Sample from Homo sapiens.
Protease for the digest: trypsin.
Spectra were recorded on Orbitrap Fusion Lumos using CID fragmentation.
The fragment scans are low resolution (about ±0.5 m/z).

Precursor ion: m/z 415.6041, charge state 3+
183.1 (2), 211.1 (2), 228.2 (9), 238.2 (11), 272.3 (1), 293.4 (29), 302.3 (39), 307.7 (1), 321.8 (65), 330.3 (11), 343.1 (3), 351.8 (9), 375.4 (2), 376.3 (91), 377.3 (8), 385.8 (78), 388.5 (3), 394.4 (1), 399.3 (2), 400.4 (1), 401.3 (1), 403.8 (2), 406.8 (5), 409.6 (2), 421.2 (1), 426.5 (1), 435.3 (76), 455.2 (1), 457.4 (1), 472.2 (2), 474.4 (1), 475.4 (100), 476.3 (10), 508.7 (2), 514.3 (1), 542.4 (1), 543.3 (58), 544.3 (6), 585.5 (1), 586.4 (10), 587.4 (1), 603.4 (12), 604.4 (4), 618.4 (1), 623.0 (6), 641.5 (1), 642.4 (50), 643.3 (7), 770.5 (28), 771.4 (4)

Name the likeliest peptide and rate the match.
[TMT6plex]-ELAVQVK[TMT6plex] - 0.99

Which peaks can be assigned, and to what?
y2(2+) at 238.2; y3(2+) at 302.3; b4(2+) at 321.8; y4(2+) at 351.8; y1 at 376.3; y1 iso1 at 377.3; b5(2+) at 385.8; b6(2+) at 435.3; y2 at 475.4; y2 iso1 at 476.3; b3 at 543.3; b3 iso1 at 544.3; y3-NH3 at 586.4; y3-NH3 iso1 at 587.4; y3 at 603.4; y3 iso1 at 604.4; b4 at 642.4; b4 iso1 at 643.3; b5 at 770.5; b5 iso1 at 771.4